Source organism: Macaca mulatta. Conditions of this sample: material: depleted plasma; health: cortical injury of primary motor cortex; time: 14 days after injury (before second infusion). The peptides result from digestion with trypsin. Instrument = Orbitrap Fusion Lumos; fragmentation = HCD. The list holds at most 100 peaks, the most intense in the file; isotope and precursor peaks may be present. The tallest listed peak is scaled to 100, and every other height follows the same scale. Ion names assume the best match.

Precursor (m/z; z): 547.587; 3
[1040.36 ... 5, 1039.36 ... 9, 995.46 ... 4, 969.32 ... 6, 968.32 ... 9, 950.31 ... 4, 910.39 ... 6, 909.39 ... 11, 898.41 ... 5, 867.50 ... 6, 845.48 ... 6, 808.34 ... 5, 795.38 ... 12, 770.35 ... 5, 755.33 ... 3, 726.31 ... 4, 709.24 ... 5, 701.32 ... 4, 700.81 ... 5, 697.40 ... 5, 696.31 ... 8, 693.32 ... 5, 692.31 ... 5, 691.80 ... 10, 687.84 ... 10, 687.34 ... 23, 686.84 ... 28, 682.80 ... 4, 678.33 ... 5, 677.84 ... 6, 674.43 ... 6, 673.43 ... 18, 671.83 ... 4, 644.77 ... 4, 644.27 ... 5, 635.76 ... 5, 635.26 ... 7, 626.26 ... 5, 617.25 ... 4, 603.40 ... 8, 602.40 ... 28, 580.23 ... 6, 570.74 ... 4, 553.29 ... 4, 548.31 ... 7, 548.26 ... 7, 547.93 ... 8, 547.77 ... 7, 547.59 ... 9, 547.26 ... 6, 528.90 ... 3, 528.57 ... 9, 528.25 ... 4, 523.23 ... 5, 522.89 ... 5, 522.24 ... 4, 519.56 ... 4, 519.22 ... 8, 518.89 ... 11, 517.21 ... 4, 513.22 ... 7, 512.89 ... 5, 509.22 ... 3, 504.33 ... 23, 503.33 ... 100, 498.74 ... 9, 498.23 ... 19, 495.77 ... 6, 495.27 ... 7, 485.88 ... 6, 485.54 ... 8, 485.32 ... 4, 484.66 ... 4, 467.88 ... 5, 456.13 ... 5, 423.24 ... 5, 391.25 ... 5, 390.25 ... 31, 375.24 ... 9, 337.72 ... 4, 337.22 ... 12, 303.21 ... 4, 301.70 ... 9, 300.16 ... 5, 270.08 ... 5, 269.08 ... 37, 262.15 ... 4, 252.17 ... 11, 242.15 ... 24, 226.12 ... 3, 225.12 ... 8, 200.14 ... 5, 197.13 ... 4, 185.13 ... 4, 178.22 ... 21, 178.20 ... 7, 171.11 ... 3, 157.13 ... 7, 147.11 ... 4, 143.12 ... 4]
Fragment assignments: y4 (503.33), y3 (390.25), y5 (602.40), b2 (242.15), y4 iso1 (504.33), y6 (673.43), y6^2 (337.22), y4^2 (252.17), y5^2 (301.70), prec^3 (547.59), b10 (1039.36), b9 (968.32), y5 iso1 (603.40), b2-NH3 (225.12), prec^3 iso1 (547.93), prec^3 iso2 (548.26), y10^2 (495.27), y8 (845.48), b9 iso1 (969.32), y6 iso1 (674.43), y10^2 iso1 (495.77), b10 iso1 (1040.36), y8^2 (423.24), y3 iso1 (391.25), b6 (709.24), b9-H2O (950.31), y6^2 iso1 (337.72), y2 (303.21), AV-CO internal (143.12), y1 (147.11), y4-H2O (485.32), AV internal (171.11), y14-H2O^2 (755.33)
Match: IQIEDGSGDAVLSRK and an iron(III) ion in place of three protons (+52.911 Da), position not fixed by the fragments - 90%